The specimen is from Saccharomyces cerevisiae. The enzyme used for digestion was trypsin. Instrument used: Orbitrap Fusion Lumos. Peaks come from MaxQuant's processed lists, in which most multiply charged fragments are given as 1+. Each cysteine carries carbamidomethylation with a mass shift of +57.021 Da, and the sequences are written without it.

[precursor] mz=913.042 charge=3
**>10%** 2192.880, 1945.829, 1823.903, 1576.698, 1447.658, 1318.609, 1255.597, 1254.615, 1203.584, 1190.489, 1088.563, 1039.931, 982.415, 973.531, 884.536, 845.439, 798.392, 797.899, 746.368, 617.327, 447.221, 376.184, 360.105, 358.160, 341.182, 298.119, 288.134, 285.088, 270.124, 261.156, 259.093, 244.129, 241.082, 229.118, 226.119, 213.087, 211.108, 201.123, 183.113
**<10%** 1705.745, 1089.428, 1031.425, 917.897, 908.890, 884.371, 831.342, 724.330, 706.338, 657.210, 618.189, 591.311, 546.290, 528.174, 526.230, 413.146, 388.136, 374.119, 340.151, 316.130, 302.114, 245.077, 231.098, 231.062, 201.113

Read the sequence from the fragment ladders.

The precursor sits at m/z 913.042 with charge 3+, so the neutral mass is 2736.104 Da.

y ions, from the C-terminus, starting at water plus a proton (19.018):
y2 261.156: +242.138 = a gap that fits E + L/I, or K + N (order open)
y3 376.184: +115.028 = D
y4 447.221: +71.037 = A
y5 546.290: +99.069 = V
y6 617.327: +71.037 = A
y7 746.368: +129.041 = E
y8 845.439: +99.071 = V
y9 973.531: +128.092 = K
y10 1088.563: +115.032 = D
y11 1203.584: +115.021 = D
y12 1318.609: +115.025 = D
y13 1447.658: +129.049 = E
y14 1576.698: +129.040 = E
y15 1705.745: +129.047 = E
Subtracting the last y ion from MH+: 1031.37 = an unassigned stretch

For the b series, read from the N-terminus and start from a proton (1.007):
b2 229.118: +228.111 = a gap that fits D + L/I, or E + V, or M + P (order open)
b3 358.160: +129.042 = E

The complement of y 1705.745 lies 674.21 from b 358.160: an unassigned stretch

From these steps alone: {228.111}E{674.21}EEEDDDKVEAVAD{242.138}.

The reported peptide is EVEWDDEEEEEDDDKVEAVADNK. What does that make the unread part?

Gap 228.111 -> EV (228.111)
Gap 674.21 -> WDDEE (674.218)
Gap 242.138 -> NK (242.138)
Peptide mass: 2736.105 Da (calculated).

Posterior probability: 99%
Fragment ions: a2 at 201.123; b2-18 at 211.108; b2 at 229.118; DD internal at 231.062; EE-28 internal at 231.098; EE-18 internal at 241.082; y2-17 at 244.129; DE internal at 245.077; EE internal at 259.093; y2 at 261.156; EW-28 internal at 288.134; EW-18 internal at 298.119; WD internal at 302.114; EW internal at 316.130; b3-18 at 340.151; b3 at 358.160; DDE internal at 360.105; DEE internal at 374.119; y3 at 376.184; EEE internal at 388.136; y4 at 447.221; b4-18 at 526.230; y5 at 546.290; y6 at 617.327; y13^2+ at 724.330; y7 at 746.368; y8 at 845.439; y16-18^2+ at 908.890; y16^2+ at 917.897; y9 at 973.531; y17^2+ at 982.415; y18-17^2+ at 1031.425; y18^2+ at 1039.931; y10 at 1088.563; y20^2+ at 1190.489; y11 at 1203.584; y12 at 1318.609; y13 at 1447.658; y14 at 1576.698; y15 at 1705.745; y17-18 at 1945.829